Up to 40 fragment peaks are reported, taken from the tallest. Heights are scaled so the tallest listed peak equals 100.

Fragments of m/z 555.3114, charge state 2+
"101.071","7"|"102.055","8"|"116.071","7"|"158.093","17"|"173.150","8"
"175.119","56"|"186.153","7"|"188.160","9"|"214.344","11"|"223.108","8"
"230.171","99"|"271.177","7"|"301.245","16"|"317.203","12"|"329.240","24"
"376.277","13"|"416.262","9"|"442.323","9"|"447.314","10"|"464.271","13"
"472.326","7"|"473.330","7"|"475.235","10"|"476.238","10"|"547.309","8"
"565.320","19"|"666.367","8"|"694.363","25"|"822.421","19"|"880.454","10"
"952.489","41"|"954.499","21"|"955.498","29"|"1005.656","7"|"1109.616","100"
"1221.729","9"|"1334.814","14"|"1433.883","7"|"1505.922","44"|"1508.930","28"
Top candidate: [+229.1629]-SFTEQLR
Chance of being right: 99%
Mods: a TMT 6/10/11-plex tag on the N-terminus; Mass error: +0.3 ppm; Intensity explained: 53%; Bond coverage: 6 of 6; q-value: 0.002; From protein: Protein argonaute-2 (AGO2, Q9UKV8); Location: 469-475; Protein's organism: Homo sapiens; Observed mass: 1108.608 Da
Peak assignments:
  1109.616 p
  230.171 cleaved tag
  175.119 y(1)
  694.363 b(4)
  822.421 b(5)
  565.320 b(3)
  158.093 y(1)-NH3
  464.271 b(2)
  317.203 b(1)
  416.262 y(3)
  102.055 immonium E
  666.367 a(4)
  547.309 b(3)-H2O
  101.071 immonium Q
  271.177 y(2)-NH3

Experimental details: Sample species: Homo sapiens. Sample conditions: strain: iPSC line with NKX2-1 GFP and SFTPC tdTomato reporters; material: iPSC-derived alveolar epithelial type 2 cells; genotype: doxycycline-inducible KRAS G12D in AAVS1; extract: whole proteome; tmt mix: doxycycline vs vehicle. Peptides were produced with trypsin as the protease. Instrument of acquisition: Q Exactive HF-X. Multiply charged fragments may be listed at their singly charged m/z, since the data were charge-deconvoluted.